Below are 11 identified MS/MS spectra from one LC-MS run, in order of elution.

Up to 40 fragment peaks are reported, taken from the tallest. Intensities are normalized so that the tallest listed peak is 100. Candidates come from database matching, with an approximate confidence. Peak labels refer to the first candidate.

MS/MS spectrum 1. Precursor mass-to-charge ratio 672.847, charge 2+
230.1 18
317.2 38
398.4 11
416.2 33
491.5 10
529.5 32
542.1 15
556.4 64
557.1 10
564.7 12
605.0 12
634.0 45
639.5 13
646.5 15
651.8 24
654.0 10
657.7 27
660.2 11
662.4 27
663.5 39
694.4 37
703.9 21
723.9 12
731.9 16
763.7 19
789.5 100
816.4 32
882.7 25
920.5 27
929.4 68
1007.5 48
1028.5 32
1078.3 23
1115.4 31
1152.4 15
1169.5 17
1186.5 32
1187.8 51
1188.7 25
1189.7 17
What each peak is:
| m/z | ion |
|---|---|
| 317.2 | b1 |
| 416.2 | b2 |
| 529.5 | b3 |
| 556.4 | y4 |
| 663.5 | p-H2O++ |
| 789.5 | b5 |
| 816.4 | y6 |
| 920.5 | b6 |
| 929.4 | y7 |
| 1007.5 | b7 |
| 1028.5 | y8 |
Candidates, best first:
  [TMT6plex]-SVLMEMSYR [99%]
Chemical formula: C55[13C]4H98N13[15N]O17S2
Explained intensity: 46%
Bonds covered: 6 of 8
Protein: E3 ubiquitin-protein ligase RFWD3 (RFWD3, Q6PCD5)
Position in protein: 665-673
Species: Homo sapiens

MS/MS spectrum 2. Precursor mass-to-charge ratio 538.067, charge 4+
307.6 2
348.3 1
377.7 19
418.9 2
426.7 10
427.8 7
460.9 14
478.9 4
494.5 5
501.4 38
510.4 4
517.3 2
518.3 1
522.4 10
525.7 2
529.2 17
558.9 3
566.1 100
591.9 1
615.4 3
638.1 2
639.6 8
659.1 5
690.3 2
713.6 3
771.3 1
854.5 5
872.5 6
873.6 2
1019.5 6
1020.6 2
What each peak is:
| m/z | ion |
|---|---|
| 377.7 | y8+++ |
| 426.7 | y9+++ |
| 460.9 | y6++ |
| 501.4 | b7-H2O++ |
| 510.4 | b7++ |
| 558.9 | b8++ |
| 566.1 | y8++ |
| 615.4 | b9++ |
| 639.6 | y9++ |
| 854.5 | b6-H2O |
| 872.5 | b6 |
| 873.6 | b6 13C |
| 1019.5 | b7 |
| 1020.6 | b7 13C |
Candidates, best first:
  [TMT6plex]-LPDDTTFPLPPPRPK[TMT6plex] [90%]
Chemical formula: C95[13C]8H163N21[15N]2O26
Explained intensity: 77%
Bonds covered: 4 of 14
Protein: ADP-ribosylation factor-binding protein GGA1 (GGA1, Q9UJY5)
Position in protein: 151-165
Species: Homo sapiens

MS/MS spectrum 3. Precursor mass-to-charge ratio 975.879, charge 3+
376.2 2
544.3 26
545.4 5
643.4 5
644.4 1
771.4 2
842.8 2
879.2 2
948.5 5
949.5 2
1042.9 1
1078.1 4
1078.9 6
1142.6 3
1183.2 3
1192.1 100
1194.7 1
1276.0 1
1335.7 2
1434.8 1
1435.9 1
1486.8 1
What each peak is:
| m/z | ion |
|---|---|
| 376.2 | y1 |
| 544.3 | y3 |
| 545.4 | y3 13C |
| 643.4 | y4 |
| 644.4 | y4 13C |
| 771.4 | y5 |
| 879.2 | b16++ |
| 948.5 | b7 |
| 949.5 | b7 13C |
| 1078.1 | b20++ |
| 1192.1 | b22++ |
| 1486.8 | b13 |
Candidates, best first:
  [TMT6plex]-MQGSITTPGSIALAQAQAQAQVPAK[TMT6plex] [90%]
Chemical formula: C121[13C]8H219N33[15N]2O39S
Explained intensity: 88%
Bonds covered: 7 of 24
Protein: CCR4-NOT transcription complex subunit 1 (CNOT1, A5YKK6)
Position in protein: 1005-1029
Species: Homo sapiens

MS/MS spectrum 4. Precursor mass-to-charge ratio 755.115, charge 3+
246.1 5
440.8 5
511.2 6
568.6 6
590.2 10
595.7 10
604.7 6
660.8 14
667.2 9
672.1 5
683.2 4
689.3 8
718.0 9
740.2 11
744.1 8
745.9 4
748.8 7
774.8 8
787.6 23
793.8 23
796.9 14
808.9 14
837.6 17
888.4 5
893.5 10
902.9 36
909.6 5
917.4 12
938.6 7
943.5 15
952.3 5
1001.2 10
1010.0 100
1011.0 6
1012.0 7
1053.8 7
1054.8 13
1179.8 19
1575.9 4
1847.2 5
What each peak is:
| m/z | ion |
|---|---|
| 246.1 | y2 |
| 568.6 | b8++ |
| 595.7 | b9-H2O++ or b9-NH3++ |
| 604.7 | b9++ |
| 660.8 | b10++ |
| 689.3 | b11++ |
| 745.9 | b12++ |
| 787.6 | b13-H2O++ |
| 796.9 | b13++ |
| 893.5 | b15-H2O++ |
| 902.9 | b15++ |
| 909.6 | b6 |
| 917.4 | y17++ |
| 943.5 | y9 |
| 952.3 | b16++ |
| 1010.0 | b17++ |
Candidates, best first:
  [TMT6plex]-SIPRPEVQALGLTVLVDAR [99%]
Chemical formula: C98[13C]4H176N27[15N]O29
Explained intensity: 55%
Bonds covered: 11 of 18
Protein: Puratrophin-1 (PLEKHG4, Q58EX7)
Position in protein: 237-255
Species: Homo sapiens

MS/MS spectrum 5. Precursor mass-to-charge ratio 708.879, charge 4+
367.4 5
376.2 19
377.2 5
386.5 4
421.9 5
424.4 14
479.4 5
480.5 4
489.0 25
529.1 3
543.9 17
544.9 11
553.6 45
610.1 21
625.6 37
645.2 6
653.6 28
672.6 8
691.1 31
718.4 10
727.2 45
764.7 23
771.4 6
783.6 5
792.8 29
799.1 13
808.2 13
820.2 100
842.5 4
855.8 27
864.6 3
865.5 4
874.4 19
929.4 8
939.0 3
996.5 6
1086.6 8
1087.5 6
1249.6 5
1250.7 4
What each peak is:
| m/z | ion |
|---|---|
| 367.4 | y2++ |
| 376.2 | y1 |
| 377.2 | y1 13C |
| 424.4 | y3++ |
| 489.0 | y4++ |
| 543.9 | b8++ |
| 553.6 | y5++ |
| 610.1 | y6++ |
| 625.6 | b9++ |
| 653.6 | y7++ |
| 691.1 | b10++ |
| 727.2 | y8++ |
| 764.7 | b11++ |
| 771.4 | b5 |
| 783.6 | y9-H2O++ |
| 792.8 | y9++ |
| 799.1 | b12-H2O++ |
| 808.2 | b12++ |
| 842.5 | b6 |
| 855.8 | b13-H2O++ or b13-NH3++ |
| 864.6 | b13++ |
| 874.4 | y10++ |
| 1086.6 | b8 |
| 1087.5 | b8 13C |
| 1249.6 | b9 |
| 1250.7 | b9 13C |
Candidates, best first:
  [TMT6plex]-ELAEVADEYMFSLEENK[TMT6plex]K[TMT6plex] [99%]
Chemical formula: C118[13C]12H205N24[15N]3O40S
Explained intensity: 72%
Bonds covered: 12 of 17
Protein: Lysine-specific demethylase 4A (KDM4A, O75164)
Position in protein: 575-592
Species: Homo sapiens

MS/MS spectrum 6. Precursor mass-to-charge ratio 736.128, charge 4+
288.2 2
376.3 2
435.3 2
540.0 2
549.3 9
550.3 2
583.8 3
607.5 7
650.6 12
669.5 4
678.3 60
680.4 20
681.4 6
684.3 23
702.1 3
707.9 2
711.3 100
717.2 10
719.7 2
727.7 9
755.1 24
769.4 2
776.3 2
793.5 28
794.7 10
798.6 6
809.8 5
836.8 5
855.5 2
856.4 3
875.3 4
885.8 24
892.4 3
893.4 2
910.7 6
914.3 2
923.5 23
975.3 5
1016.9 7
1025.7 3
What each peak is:
| m/z | ion |
|---|---|
| 288.2 | y2 |
| 435.3 | y3 |
| 549.3 | y4 |
| 550.3 | y4 13C |
| 650.6 | b17+++ |
| 680.4 | y5 |
| 681.4 | y5 13C |
| 684.3 | b18+++ |
| 711.3 | y12-H2O++ or b19-H2O+++ |
| 717.2 | b19+++ |
| 755.1 | b20+++ |
| 793.5 | y6 |
| 885.8 | b23+++ |
| 892.4 | y7 |
| 893.4 | y7 13C |
| 910.7 | b16++ |
| 923.5 | b24+++ |
| 1025.7 | b18++ |
Candidates, best first:
  [TMT6plex]-VGATHIVTGHNADDMAETVLMNFLR [90%]
Chemical formula: C124[13C]4H206N35[15N]O39S2
Explained intensity: 67%
Bonds covered: 9 of 24
Protein: Cytoplasmic tRNA 2-thiolation protein 1 (CTU1, Q7Z7A3)
Position in protein: 162-186
Species: Homo sapiens

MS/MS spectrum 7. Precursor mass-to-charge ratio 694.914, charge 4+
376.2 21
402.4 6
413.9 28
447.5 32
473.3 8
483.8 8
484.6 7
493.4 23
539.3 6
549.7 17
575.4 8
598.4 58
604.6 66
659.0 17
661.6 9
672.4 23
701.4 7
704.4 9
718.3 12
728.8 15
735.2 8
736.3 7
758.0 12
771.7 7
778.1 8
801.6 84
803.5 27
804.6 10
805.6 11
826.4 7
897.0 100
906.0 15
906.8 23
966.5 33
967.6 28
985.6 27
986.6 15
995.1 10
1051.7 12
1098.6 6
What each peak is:
| m/z | ion |
|---|---|
| 376.2 | y1 |
| 402.4 | b5++ |
| 483.8 | b6++ |
| 493.4 | y7++ |
| 575.4 | y3 |
| 604.6 | y12+++ |
| 659.0 | y13+++ |
| 661.6 | b9++ |
| 704.4 | b4 |
| 718.3 | b10++ |
| 728.8 | y9++ |
| 803.5 | b5 |
| 804.6 | b5 13C |
| 906.0 | y12++ |
| 966.5 | b6 |
| 985.6 | y7 |
| 986.6 | y7 13C |
Candidates, best first:
  [TMT6plex]-VMMLVYPEELK[TMT6plex]PVLTQAK[TMT6plex] [99%]
Chemical formula: C120[13C]12H221N24[15N]3O32S2
Explained intensity: 39%
Bonds covered: 8 of 17
Protein: Telomere-associated protein RIF1 (RIF1, Q5UIP0)
Position in protein: 942-959
Species: Homo sapiens

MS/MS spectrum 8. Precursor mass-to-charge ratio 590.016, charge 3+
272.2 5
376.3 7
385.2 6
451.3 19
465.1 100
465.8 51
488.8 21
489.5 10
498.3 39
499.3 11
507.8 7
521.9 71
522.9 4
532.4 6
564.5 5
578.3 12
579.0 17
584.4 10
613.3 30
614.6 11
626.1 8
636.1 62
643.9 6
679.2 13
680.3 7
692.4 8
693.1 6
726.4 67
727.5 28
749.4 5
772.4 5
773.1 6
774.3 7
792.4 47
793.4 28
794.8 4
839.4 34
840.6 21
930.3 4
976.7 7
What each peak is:
| m/z | ion |
|---|---|
| 272.2 | y2 |
| 385.2 | y3 |
| 465.1 | b6++ |
| 488.8 | y8++ |
| 498.3 | y4 |
| 499.3 | y4 13C |
| 521.9 | b7++ |
| 578.3 | b8++ |
| 584.4 | p-H2O+++ |
| 613.3 | y5 |
| 636.1 | b9++ |
| 692.4 | b10++ |
| 726.4 | y6 |
| 727.5 | y6 13C |
| 749.4 | b11++ |
| 792.4 | b5 |
| 793.4 | b5 13C |
| 839.4 | y7 |
| 840.6 | y7 13C |
| 976.7 | y8 |
Candidates, best first:
  [TMT6plex]-TNSFLHILDILPR [99%]
Chemical formula: C79[13C]4H135N20[15N]O21
Explained intensity: 75%
Bonds covered: 7 of 12
Protein: tRNA (cytosine(38)-C(5))-methyltransferase (TRDMT1, O14717)
Position in protein: 96-108
Species: Homo sapiens

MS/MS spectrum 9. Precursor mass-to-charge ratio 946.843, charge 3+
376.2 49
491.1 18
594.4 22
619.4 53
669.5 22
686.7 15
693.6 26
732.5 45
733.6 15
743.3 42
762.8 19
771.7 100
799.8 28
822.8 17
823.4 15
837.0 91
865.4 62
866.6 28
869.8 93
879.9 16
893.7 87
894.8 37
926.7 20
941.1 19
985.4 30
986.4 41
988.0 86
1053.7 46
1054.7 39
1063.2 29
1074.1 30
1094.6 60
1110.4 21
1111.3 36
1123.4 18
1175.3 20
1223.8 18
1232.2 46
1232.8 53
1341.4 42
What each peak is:
| m/z | ion |
|---|---|
| 376.2 | y1 |
| 491.1 | y2 |
| 594.4 | b3 |
| 619.4 | y3 |
| 669.5 | b10++ |
| 693.6 | b4 |
| 732.5 | y4 |
| 733.6 | y4 13C |
| 743.3 | b11++ |
| 762.8 | b12-H2O++ or b12-NH3++ |
| 771.7 | b12++ |
| 837.0 | b13++ |
| 865.4 | b6 |
| 866.6 | b6 13C |
| 869.8 | y5 |
| 893.7 | b14++ |
| 985.4 | b16++ |
| 988.0 | y15++ |
| 1053.7 | y7 |
| 1054.7 | y7 13C |
| 1110.4 | b18++ |
| 1123.4 | y18++ |
| 1232.2 | b20++ |
Candidates, best first:
  [TMT6plex]-LNHVGDWGTQFGMLIAHLQDK[TMT6plex] [99%]
Chemical formula: C123[13C]8H202N32[15N]2O34S
Explained intensity: 68%
Bonds covered: 13 of 20
Protein: Arginine--tRNA ligase, cytoplasmic (RARS1, P54136)
Position in protein: 235-255
Species: Homo sapiens

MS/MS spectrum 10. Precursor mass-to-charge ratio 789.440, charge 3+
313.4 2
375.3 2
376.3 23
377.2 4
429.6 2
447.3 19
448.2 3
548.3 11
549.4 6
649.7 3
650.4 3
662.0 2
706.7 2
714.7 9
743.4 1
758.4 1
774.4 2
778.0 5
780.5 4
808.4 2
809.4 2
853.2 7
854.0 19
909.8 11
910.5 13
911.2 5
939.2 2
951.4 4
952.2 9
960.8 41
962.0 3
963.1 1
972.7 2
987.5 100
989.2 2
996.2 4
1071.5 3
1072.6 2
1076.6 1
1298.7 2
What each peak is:
| m/z | ion |
|---|---|
| 376.3 | y1 |
| 377.2 | y1 13C |
| 447.3 | y2 |
| 448.2 | y2 13C |
| 548.3 | y3 |
| 649.7 | b10++ |
| 714.7 | b11++ |
| 909.8 | b14++ |
| 951.4 | b15-H2O++ |
| 960.8 | b15++ |
| 987.5 | b16-H2O++ |
| 1071.5 | b8 |
| 1072.6 | b8 13C |
| 1298.7 | b10 |
Candidates, best first:
  [TMT6plex]-QSGIEDLVNIEMFLTAK[TMT6plex] [99%]
Chemical formula: C100[13C]8H178N22[15N]2O32S
Explained intensity: 69%
Bonds covered: 6 of 16
Protein: E3 ubiquitin-protein transferase MAEA (MAEA, Q7L5Y9)
Position in protein: 148-164
Species: Homo sapiens

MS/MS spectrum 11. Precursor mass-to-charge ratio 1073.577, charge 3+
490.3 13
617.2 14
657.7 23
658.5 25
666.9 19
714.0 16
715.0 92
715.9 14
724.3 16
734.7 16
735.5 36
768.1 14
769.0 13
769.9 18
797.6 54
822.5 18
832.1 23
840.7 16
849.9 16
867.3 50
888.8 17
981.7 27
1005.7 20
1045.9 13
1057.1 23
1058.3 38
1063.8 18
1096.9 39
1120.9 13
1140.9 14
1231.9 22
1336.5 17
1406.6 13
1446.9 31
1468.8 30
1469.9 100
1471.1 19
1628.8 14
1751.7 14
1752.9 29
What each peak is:
| m/z | ion |
|---|---|
| 490.3 | y2 |
| 840.7 | b14++ |
| 867.3 | b15-H2O++ |
| 981.7 | y6 |
| 1005.7 | b8 |
| 1231.9 | b10 |
| 1468.8 | y10 |
Candidates, best first:
  [TMT6plex]-SQATGFPSLITIFSAPNYLDVYNNK[TMT6plex] [90%]
Chemical formula: C143[13C]8H230N32[15N]2O43
Explained intensity: 17%
Bonds covered: 6 of 24
Protein: Serine/threonine-protein phosphatase 2B catalytic subunit gamma isoform (PPP3CC, P48454)
Position in protein: 290-314
Species: Homo sapiens

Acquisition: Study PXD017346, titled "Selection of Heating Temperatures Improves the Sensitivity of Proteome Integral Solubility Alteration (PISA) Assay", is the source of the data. The sample was taken from Homo sapiens. Lysates reduced (TCEP), alkylated (iodoacetamide), SP3 on-bead Lys-C/trypsin digestion, TMT labelling, pooling, high-pH reversed-phase fractionation into 24 fractions; LC-MS/MS with FAIMS on Orbitrap Fusion. The sample: material: cell line lysate. enzyme=trypsin. Tandem mass spectra were obtained on Orbitrap Fusion by means of CID fragmentation. Expect fragment mass errors of up to 0.5 m/z.